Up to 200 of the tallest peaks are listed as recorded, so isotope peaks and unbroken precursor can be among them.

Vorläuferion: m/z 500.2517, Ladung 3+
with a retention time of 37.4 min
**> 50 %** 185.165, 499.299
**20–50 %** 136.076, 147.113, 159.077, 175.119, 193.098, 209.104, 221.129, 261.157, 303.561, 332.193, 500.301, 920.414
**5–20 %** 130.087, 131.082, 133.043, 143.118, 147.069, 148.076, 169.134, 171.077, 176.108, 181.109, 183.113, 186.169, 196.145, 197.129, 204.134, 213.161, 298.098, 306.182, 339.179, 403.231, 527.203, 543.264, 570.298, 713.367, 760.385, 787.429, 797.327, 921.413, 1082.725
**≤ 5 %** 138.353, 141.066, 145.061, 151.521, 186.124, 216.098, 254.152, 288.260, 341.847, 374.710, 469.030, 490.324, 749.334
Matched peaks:
147.113 y_1 +K
204.134 y_2 +G
261.157 y_3 +G
131.082 y_3++
332.193 y_4 +A
403.231 y_5 +A
760.385 y_8 +LED
920.414 y_9 +C[Carbamidomethyl]
213.161 b_2 +VL
130.087 y_1-NH3
186.124 y_2-H2O
185.165 a_2
141.066 SA-H2O internal
159.077 SA internal
181.109 AH-CO internal
209.104 AH internal
298.098 HC[Carbamidomethyl] internal
133.043 C(cam) immonium
186.169 a_2 iso1
921.413 y_9 iso1
Candidate: VLSAAHC[Carbamidomethyl]LEDAAGGK
Confidence in the match: almost certain
PTMs: carbamidomethylation on C7
Elemental formula: C62H103N19O22S
Precursor mass error: +5.8 ppm
Share of listed intensity explained: 47%
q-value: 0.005
Taxon: Equus caballus
Neutral mass: 1497.733 Da
Termini: one end was not made by the enzyme
Order taken from the database: V1-L2, S3-H6, L8-D10

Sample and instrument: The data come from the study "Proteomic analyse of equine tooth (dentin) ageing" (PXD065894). Organism(s): Equus caballus. Sample details: material: dentin. The peptides come from proteins digested with trypsin. Tandem mass spectra were obtained on Q Exactive HF.